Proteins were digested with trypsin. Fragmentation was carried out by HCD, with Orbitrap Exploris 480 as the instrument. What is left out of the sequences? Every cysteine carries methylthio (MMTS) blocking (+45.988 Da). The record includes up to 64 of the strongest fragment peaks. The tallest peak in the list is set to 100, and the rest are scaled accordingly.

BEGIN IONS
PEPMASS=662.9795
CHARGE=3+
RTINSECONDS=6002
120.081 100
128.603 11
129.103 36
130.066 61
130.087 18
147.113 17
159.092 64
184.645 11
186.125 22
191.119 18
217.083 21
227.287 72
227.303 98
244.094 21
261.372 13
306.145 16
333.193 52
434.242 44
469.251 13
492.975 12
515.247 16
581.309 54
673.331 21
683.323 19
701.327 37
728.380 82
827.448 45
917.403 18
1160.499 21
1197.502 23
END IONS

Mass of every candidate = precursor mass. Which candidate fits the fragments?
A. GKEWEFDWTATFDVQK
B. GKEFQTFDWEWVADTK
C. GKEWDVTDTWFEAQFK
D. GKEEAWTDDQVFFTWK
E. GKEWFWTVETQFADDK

D, namely GKEEAWTDDQVFFTWK. b and y ions matched to peaks: 2 for A, 2 for B, 3 for C, 11 for D and 2 for E.

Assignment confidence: 0.99
Labelled peaks:
147.113,y1
333.193,y2
434.242,y3
581.309,y4
728.380,y5
827.448,y6
186.125,b2
515.247,b5
701.327,b6
917.403,b8
1160.499,b10
129.103,y1-18
130.087,y1-17
469.251,y7-18^2+
683.323,b6-18
673.331,a6
217.083,int. TD
244.094,int. DQ
120.081,imm. F
159.092,imm. W